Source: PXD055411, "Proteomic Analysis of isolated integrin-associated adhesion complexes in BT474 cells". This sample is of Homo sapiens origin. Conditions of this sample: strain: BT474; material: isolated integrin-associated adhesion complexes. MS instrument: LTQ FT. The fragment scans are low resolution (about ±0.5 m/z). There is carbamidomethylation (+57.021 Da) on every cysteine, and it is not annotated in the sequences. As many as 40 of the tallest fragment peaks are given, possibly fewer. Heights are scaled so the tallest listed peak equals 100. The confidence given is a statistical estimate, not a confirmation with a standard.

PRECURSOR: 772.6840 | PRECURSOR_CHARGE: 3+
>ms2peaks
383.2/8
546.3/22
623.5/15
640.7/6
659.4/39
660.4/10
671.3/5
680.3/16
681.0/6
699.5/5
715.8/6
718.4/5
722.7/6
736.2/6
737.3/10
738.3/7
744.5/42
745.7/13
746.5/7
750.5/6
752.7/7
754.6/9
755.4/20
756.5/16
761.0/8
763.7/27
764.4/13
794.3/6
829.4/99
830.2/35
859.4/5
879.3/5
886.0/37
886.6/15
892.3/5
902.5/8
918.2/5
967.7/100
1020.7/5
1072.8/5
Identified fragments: no assignments
Peptide matches: not identified
Neutral mass: 2315.030 Da